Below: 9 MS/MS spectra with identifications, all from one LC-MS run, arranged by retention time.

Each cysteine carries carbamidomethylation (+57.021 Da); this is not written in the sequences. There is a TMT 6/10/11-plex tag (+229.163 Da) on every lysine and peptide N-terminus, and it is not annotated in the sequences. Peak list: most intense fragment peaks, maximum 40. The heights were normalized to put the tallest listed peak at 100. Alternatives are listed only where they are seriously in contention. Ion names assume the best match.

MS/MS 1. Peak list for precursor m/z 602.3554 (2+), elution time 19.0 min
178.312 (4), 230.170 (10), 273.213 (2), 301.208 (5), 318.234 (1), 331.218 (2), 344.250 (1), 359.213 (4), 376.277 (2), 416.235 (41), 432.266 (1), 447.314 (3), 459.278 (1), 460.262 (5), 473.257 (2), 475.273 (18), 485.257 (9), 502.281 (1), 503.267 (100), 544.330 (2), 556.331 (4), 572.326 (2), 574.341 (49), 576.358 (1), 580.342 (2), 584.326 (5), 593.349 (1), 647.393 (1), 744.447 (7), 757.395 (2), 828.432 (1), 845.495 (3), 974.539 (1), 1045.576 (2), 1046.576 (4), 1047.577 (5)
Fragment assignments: 376.277 y(1), 447.314 y(2), 576.358 y(3), 647.393 y(4), 744.447 y(5), 845.495 y(6), 359.213 b(1), 460.262 b(2), 757.395 b(5), 828.432 b(6), 331.218 a(1), 432.266 a(2), 593.349 precursor-H2O++, 230.170 whole tag
Call: ETPAEAK
Match confidence: fairly high, 90%
Other candidates: nothing close
Modified residues: only the fixed ones

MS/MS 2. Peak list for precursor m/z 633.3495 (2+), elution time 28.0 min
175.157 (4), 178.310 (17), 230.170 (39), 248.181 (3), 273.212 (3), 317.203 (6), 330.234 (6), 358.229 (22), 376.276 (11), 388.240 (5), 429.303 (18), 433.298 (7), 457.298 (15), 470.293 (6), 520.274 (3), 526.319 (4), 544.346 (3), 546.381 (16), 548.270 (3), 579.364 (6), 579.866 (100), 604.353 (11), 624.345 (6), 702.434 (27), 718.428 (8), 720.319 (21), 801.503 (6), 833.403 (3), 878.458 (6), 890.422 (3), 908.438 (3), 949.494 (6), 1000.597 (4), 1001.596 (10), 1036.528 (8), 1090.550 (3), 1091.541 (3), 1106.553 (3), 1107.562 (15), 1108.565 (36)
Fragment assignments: 376.276 y(1), 433.298 y(2), 546.381 y(3), 718.428 y(5), 878.458 y(6), 949.494 y(7), 317.203 b(1), 388.240 b(2), 548.270 b(3), 720.319 b(5), 833.403 b(6), 890.422 b(7), 520.274 a(3), 624.345 precursor-H2O++, 230.170 whole tag
Call: SACGDLGK
Match confidence: high, 99%
Other candidates: nothing close
Modified residues: only the fixed ones

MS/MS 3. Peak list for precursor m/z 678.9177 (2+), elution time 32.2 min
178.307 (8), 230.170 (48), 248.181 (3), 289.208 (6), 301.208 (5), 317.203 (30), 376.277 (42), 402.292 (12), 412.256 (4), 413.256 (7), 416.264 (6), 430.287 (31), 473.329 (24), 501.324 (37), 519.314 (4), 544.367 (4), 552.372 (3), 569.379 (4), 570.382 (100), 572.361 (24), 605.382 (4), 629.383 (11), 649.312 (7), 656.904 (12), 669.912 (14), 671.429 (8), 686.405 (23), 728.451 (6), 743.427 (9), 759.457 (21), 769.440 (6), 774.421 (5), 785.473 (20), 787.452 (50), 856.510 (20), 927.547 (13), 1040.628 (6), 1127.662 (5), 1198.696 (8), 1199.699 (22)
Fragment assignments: 376.277 y(1), 473.329 y(2), 570.382 y(3), 671.429 y(4), 728.451 y(5), 785.473 y(6), 856.510 y(7), 927.547 y(8), 1040.628 y(9), 317.203 b(1), 430.287 b(2), 501.324 b(3), 572.361 b(4), 629.383 b(5), 686.405 b(6), 787.452 b(7), 552.372 y(3)-H2O, 769.440 b(7)-H2O, 289.208 a(1), 402.292 a(2), 544.367 a(4), 759.457 a(7), 669.912 precursor-H2O++, 230.170 whole tag
Call: SLAAGGTPPK
Match confidence: high, 99%
Other candidates: nothing close
Modified residues: only the fixed ones

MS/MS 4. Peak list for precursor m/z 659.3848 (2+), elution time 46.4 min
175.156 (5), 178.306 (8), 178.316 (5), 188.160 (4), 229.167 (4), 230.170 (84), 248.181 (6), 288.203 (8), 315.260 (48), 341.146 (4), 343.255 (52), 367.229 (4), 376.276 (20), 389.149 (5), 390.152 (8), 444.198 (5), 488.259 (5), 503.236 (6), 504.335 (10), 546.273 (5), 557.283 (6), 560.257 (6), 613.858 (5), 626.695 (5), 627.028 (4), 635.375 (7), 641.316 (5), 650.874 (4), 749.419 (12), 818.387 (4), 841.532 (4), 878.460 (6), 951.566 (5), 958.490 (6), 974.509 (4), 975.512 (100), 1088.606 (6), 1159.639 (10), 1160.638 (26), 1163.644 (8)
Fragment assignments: 376.276 y(1), 504.335 y(2), 635.375 y(3), 749.419 y(4), 878.460 y(5), 975.512 y(6), 488.259 y(6)++, 343.255 b(1), 958.490 y(6)-NH3, 315.260 a(1), 650.874 precursor-NH3++, 341.146 internal PEN, 230.170 whole tag
Call: IPENMQK
Match confidence: high, 99%
Other candidates: nothing close
Modified residues: only the fixed ones

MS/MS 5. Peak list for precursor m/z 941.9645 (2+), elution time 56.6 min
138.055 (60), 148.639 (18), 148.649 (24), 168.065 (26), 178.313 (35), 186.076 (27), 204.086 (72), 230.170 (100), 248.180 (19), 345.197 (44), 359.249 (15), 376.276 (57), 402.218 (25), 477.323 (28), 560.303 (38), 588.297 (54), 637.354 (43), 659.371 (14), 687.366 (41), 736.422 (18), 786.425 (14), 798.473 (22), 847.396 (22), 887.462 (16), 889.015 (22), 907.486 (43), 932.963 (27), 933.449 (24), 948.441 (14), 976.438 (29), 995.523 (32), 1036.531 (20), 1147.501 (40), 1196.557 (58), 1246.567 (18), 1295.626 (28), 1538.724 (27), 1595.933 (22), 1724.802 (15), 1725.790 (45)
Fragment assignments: 376.276 y(1), 477.323 y(2), 637.354 y(3), 736.422 y(4), 907.486 y(6), 1036.531 y(7), 1196.557 y(8), 1295.626 y(9), 1538.724 y(11), 345.197 b(1), 402.218 b(2), 588.297 b(3), 687.366 b(4), 847.396 b(5), 976.438 b(6), 1147.501 b(8), 1246.567 b(9), 359.249 y(1)-NH3, 560.303 a(3), 659.371 a(4), 948.441 a(6), 932.963 precursor-H2O++, 933.449 precursor-NH3++, 230.170 whole tag
Call: DGWVCEGNVCTK
Match confidence: high, 99%
Other candidates: nothing close
Modified residues: only the fixed ones

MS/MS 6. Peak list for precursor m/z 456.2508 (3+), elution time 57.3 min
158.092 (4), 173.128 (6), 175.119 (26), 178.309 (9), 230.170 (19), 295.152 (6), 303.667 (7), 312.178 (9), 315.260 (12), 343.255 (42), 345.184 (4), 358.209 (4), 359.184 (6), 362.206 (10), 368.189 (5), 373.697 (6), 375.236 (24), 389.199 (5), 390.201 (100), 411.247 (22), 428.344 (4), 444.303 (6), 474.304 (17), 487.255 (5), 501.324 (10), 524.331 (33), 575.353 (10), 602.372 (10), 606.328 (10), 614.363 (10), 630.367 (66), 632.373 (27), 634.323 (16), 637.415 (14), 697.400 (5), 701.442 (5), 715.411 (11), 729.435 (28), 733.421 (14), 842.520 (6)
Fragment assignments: 175.119 y(1), 375.236 y(3), 474.304 y(4), 575.353 y(5), 632.373 y(6), 733.421 y(7), 390.201 b(1), 487.255 b(2), 634.323 b(3), 158.092 y(1)-NH3, 358.209 y(3)-NH3, 614.363 y(6)-H2O, 715.411 y(7)-H2O, 362.206 a(1), 606.328 a(3), 230.170 whole tag
Call: CPFTGTVSIR
Match confidence: high, 99%
Other candidates: nothing close
Modified residues: only the fixed ones

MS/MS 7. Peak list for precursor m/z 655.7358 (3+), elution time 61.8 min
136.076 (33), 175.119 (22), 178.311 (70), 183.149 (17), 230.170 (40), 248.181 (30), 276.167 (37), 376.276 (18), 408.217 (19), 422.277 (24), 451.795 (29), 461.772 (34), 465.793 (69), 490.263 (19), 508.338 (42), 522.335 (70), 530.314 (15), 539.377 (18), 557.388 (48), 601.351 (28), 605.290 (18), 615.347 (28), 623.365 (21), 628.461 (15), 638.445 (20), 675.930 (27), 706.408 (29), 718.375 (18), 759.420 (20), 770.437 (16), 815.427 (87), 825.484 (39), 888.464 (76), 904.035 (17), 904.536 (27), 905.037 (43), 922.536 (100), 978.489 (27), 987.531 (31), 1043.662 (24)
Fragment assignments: 175.119 y(1), 276.167 y(2), 615.347 y(5), 825.484 y(7), 922.536 y(8), 461.772 y(8)++, 422.277 b(3)++, 465.793 b(4)++, 1043.662 b(5), 522.335 b(5)++, 675.930 b(8)++, 230.170 whole tag
Call: KQQSLPPIPLETR
Match confidence: high, 99%
Other candidates: nothing close
Modified residues: only the fixed ones
Looks chimeric with: NSVATGEVYPLDSEVR (3+), giving 490.263 y(4), 530.314 b(3), 601.351 b(4), 605.290 y(5), 718.375 y(6), 759.420 b(6), 815.427 y(7), 888.464 b(7), 978.489 y(8), 987.531 b(8)

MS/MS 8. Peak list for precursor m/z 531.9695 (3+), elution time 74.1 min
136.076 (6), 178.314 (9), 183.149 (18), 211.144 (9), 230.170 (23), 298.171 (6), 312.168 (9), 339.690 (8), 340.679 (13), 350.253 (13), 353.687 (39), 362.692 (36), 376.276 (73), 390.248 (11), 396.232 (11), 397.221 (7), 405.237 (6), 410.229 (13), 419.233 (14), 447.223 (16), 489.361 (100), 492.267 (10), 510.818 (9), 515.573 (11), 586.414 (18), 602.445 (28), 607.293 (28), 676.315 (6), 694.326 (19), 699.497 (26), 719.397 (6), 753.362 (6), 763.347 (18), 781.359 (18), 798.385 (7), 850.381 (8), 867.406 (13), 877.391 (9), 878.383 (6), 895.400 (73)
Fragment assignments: 376.276 y(1), 489.361 y(2), 602.445 y(3), 699.497 y(4), 350.253 y(4)++, 492.267 b(2), 607.293 b(3), 694.326 b(4), 781.359 b(5), 895.400 b(6), 676.315 b(4)-H2O, 763.347 b(5)-H2O, 877.391 b(6)-H2O, 878.383 b(6)-NH3, 753.362 a(5), 867.406 a(6), 183.149 internal PL-CO, 211.144 internal PL, 230.170 whole tag
Call: FDDSSNPLLK
Match confidence: high, 99%
Other candidates: nothing close
Modified residues: only the fixed ones

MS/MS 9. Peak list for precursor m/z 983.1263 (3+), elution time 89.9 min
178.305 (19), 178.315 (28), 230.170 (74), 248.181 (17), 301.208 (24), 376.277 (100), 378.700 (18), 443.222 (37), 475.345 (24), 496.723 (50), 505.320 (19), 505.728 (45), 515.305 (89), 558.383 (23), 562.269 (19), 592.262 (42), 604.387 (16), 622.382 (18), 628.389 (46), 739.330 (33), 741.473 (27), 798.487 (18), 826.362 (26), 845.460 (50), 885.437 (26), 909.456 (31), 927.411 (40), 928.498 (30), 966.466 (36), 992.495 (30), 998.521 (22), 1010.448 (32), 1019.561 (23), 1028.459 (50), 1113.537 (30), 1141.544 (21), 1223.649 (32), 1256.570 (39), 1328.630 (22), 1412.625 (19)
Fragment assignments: 966.466 y(9), 1113.537 y(10), 1328.630 y(12), 378.700 b(4)++, 885.437 b(5), 443.222 b(5)++, 998.521 b(6), 230.170 whole tag
Call: HEIM(+15.99)EIQSNYESQFTEYANAAAR
Match confidence: fairly high, 90%
Other candidates: nothing close
Modified residues: oxidation on M4
Looks chimeric with: AVDIIGFGTGAEVEK (2+), giving 376.277 y(1), 505.320 y(2), 515.305 b(3), 604.387 y(3), 628.389 b(4), 741.473 b(5), 1019.561 y(8), 1223.649 y(10)

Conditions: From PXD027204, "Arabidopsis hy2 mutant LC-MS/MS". The sample material stems from Arabidopsis thaliana. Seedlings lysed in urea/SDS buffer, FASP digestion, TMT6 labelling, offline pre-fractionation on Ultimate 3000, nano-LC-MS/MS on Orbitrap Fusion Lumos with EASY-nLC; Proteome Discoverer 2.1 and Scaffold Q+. Sample conditions: strain: Col-4; material: seedlings; genotype: wild type; medium: half-strength Murashige and Skoog, 1% sucrose, agar; fraction: 5. Digestion: trypsin. MS2 spectra: HCD, acquired on Orbitrap Fusion Lumos.